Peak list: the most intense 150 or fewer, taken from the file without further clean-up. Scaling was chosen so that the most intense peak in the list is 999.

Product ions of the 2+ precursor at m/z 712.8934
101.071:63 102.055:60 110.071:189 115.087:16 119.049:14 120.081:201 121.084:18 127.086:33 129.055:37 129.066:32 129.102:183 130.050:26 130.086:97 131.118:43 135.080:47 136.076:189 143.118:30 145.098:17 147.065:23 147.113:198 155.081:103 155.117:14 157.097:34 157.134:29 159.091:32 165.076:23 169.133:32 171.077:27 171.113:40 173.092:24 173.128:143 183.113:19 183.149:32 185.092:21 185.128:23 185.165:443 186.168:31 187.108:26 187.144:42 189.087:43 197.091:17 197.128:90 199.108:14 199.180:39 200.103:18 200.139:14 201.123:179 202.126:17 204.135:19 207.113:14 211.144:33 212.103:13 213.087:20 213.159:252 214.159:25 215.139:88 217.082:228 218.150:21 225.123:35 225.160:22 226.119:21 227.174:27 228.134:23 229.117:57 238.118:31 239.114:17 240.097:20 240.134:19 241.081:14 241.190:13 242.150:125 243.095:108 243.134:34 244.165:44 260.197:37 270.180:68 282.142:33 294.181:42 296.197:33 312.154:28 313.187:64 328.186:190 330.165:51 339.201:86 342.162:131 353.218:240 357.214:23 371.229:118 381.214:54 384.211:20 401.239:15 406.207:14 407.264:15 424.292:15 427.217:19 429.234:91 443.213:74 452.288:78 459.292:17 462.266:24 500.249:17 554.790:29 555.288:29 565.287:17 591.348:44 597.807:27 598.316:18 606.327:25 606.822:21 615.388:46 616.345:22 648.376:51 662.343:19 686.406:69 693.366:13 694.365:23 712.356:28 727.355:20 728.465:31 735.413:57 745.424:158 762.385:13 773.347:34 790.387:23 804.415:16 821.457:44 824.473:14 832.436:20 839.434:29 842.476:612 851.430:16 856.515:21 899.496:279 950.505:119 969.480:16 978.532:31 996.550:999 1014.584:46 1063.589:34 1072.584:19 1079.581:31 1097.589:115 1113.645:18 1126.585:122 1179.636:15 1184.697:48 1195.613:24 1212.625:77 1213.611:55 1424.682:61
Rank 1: VLDTPGPPGPLSFK - 0.99
Mods: none
Precursor mass error: +0.8 ppm
Matched intensity: 55%
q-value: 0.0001
Order taken from the database: V1-L2, P10-L11
Annotation:
mz,ion
120.081,imm(F)
121.084,imm(F) M+1
127.086,int(PG-28)
129.102,y1-18
130.086,y1-17
147.113,y1
155.081,int(PG)
171.113,int(TP-28)
173.128,int(LS-28)
183.113,int(LS-18)
183.149,int(PL-28)
185.165,a2
186.168,a2 M+1
189.087,int(DT-28)
199.108,int(TP)
201.123,int(LS)
202.126,int(LS) M+1
211.144,int(PL)
213.159,b2
217.082,int(DT)
229.117,int(LD)
294.181,y2
312.154,int(LDT-18)
328.186,b3
330.165,int(LDT)
381.214,y3
401.239,a4
406.207,int(PGPPG)
427.217,int(LDTP)
429.234,b4
591.348,y5
597.807,y12-18^2
648.376,y6
745.424,y7
824.473,y8-18
842.476,y8
899.496,y9
978.532,y10-18
996.550,y10
1079.581,y11-18
1097.589,y11
1212.625,y12

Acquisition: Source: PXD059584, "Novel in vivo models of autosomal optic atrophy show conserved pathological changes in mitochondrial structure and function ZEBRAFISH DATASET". Species: Danio rerio. Sample details: material: larval heads. The enzyme used for digestion was trypsin. Mass spectrometer: Q Exactive. Fragments with a clear isotope pattern were recalculated as singly charged ions.